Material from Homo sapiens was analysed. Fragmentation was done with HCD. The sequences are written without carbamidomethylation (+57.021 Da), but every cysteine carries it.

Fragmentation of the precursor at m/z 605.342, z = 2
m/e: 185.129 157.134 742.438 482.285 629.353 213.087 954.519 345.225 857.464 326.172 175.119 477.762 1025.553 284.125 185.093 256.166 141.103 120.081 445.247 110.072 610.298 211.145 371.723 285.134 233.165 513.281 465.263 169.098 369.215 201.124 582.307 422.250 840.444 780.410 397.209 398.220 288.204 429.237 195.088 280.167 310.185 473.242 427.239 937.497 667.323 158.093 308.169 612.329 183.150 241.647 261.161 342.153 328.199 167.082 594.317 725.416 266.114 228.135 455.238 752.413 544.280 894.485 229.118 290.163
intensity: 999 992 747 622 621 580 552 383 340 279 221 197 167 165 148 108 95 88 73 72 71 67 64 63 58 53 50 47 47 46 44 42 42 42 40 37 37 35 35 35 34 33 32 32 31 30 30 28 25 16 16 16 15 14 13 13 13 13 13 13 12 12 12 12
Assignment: ALAPDLFHGLR
Estimated probability: 99%
Explained intensity: 93%
Cleavages seen: 9 of 10
Protein: Leucine-rich repeat transmembrane neuronal protein 1 (LRRTM1, Q86UE6)
Protein's organism: Homo sapiens
Precursor neutral mass: 1208.669 Da
Order taken from the database: A1-L2
Ions assigned: 110.072 -> imm(H); 120.081 -> imm(F); 141.103 -> int(AP-CO); 157.134 -> a2; 158.093 -> y1-NH3; 169.098 -> int(AP); 175.119 -> y1; 185.093 -> int(PD-CO); 185.129 -> b2; 195.088 -> int(HG); 201.124 -> int(DL-CO); 213.087 -> int(PD); 229.118 -> int(DL); 233.165 -> int(LF-CO); 256.166 -> b3; 261.161 -> int(LF); 284.125 -> int(APD); 285.134 -> int(FH); 288.204 -> y2; 326.172 -> int(PDL); 328.199 -> y3-NH3; 345.225 -> y3; 371.723 -> y6^2; 397.209 -> int(LAPD); 398.220 -> int(LFH); 429.237 -> y7^2; 455.238 -> int(LFHG); 465.263 -> y4-NH3; 473.242 -> int(PDLF); 477.762 -> y8^2; 482.285 -> y4; 513.281 -> y9^2; 610.298 -> int(PDLFH); 612.329 -> y5-NH3; 629.353 -> y5; 667.323 -> int(PDLFHG); 725.416 -> y6-NH3; 742.438 -> y6; 840.444 -> y7-NH3; 857.464 -> y7; 937.497 -> y8-NH3; 954.519 -> y8; 1025.553 -> y9